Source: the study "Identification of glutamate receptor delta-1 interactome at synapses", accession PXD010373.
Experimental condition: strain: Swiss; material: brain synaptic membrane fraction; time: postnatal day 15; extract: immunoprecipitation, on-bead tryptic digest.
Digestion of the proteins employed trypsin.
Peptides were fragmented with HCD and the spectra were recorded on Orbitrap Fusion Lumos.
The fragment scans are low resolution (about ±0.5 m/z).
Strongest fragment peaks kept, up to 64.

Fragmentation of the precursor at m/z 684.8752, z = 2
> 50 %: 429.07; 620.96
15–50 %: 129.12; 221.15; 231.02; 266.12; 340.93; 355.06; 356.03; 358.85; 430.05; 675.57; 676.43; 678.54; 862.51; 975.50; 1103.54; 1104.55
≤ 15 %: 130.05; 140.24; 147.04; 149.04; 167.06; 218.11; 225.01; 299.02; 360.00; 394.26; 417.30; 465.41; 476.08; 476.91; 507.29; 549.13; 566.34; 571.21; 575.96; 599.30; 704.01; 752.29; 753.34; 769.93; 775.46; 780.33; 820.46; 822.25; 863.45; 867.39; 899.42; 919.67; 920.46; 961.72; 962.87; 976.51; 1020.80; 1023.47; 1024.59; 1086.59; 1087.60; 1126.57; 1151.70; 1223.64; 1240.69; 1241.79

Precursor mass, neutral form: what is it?
(m/z − 1.00728) × 2 = 1367.736 Da.

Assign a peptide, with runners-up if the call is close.
  KHQISMQVAQAK	99%

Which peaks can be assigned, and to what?
129.12 y1-H2O
147.04 y1
218.11 y2
266.12 b2
394.26 b3
417.30 y4
507.29 b4
566.34 a5
620.96 y11++
675.57 parent-H2O++
775.46 y7
862.51 y8
863.45 y8 iso1
975.50 y9
976.51 y9 iso1
1023.47 b9
1024.59 b9 iso1
1086.59 y10-NH3
1103.54 y10
1104.55 y10 iso1
1151.70 b10
1223.64 y11-NH3
1240.69 y11